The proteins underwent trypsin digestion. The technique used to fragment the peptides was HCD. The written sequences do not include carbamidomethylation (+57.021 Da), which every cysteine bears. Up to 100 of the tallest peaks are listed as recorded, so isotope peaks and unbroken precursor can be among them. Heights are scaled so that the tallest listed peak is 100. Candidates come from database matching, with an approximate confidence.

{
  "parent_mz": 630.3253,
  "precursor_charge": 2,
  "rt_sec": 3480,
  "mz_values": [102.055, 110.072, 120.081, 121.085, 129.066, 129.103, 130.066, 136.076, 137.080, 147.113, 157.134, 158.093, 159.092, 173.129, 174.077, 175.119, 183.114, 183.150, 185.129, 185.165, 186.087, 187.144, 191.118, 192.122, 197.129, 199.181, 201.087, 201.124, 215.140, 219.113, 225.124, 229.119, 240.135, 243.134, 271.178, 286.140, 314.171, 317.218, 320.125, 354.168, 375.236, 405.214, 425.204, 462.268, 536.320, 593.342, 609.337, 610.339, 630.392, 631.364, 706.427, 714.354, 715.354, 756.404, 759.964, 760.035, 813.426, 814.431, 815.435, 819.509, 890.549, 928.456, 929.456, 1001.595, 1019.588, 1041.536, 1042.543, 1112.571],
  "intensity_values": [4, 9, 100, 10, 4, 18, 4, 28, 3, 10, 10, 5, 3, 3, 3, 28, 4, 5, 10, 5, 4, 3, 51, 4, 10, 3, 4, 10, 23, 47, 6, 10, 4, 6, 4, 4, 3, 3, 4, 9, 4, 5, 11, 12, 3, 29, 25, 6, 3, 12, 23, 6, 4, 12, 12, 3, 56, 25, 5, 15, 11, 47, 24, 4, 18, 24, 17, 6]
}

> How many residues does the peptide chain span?
A total of 11 residues.

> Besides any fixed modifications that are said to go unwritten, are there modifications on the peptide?
No reportable modification.

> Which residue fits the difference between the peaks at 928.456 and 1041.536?
A difference of 113.080 is observed; it matches leucine or isoleucine (L/I), residue mass 113.084.

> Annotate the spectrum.
175.119 is y1 +R, 375.236 is y3 +SI, 462.268 is y4 +S, 609.337 is y5 +F, 756.404 is y6 +F, 813.426 is y7 +G, 928.456 is y8 +D, 1041.536 is y9 +L, 1112.571 is y10 +A, 219.113 is b2 +FA, 158.093 is y1-NH3, 271.178 is y2-NH3, 191.118 is a2, 157.134 is int. AL-CO, 173.129 is int. SI-CO, 183.114 is int. SI-H2O, 185.129 is int. AL, 201.124 is int. SI, 229.119 is int. LD, 286.140 is int. LDG, 320.125 is int. DGF, 120.081 is imm F, 121.085 is imm F isotope, 192.122 is a2 isotope, 610.339 is y5 isotope, 814.431 is y7 isotope, 815.435 is y7 2nd isotope, 929.456 is y8 isotope, 1042.543 is y9 isotope

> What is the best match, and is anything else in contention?
FALDGFFSSIR (confident)

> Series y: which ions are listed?
y1, y3, y4, y5, y6, y7, y8, y9 and y10.

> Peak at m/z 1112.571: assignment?
m/z 1112.571: y10, the last 10 residues (ALDGFFSSIR), charge 1+.

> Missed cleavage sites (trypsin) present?
None.

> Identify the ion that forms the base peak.
The peak at m/z 120.081 is the ion imm F, which here means the immonium ion of phenylalanine.